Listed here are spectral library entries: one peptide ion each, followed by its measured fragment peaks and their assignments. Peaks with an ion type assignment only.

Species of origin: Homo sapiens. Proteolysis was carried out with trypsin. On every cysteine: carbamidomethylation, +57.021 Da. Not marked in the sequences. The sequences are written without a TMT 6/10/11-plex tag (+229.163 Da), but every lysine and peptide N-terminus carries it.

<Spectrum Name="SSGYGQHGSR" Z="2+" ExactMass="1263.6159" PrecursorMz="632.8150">
<masses>110.072 112.087 136.076 175.119 195.087 230.170 302.145 317.201 439.206 461.255 624.321 681.335 781.404 809.401 948.416</masses>
<heights>100.0 7.0 6.9 37.3 14.8 56.5 8.0 14.2 7.5 9.2 8.7 14.6 15.1 57.8 9.6</heights>
<assignment>"immonium H" "immonium R-NH3" "immonium Y" "y1" "internal HG" "whole tag" "y3-NH3" "b1" "y4-NH3" "b3" "b4" "b5" "a6" "b6" "y9"</assignment>
</Spectrum>
Match confidence: 99%

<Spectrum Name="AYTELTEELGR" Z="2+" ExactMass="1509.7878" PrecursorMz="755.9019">
<masses>136.075 158.092 175.119 215.113 230.171 273.212 301.207 328.198 345.226 474.268 565.321 694.361 807.446 817.438 1037.530 1210.592</masses>
<heights>13.1 18.9 54.2 16.2 100.0 22.6 51.9 10.7 18.6 22.8 13.5 60.6 19.4 17.2 13.5 14.8</heights>
<assignment>"immonium Y" "y1-NH3" "y1" "y2-NH3" "whole tag" "a1" "b1" "y3-NH3" "y3" "y4" "b3" "b4" "b5" "y7" "b7" "y10"</assignment>
</Spectrum>
Match confidence: 99%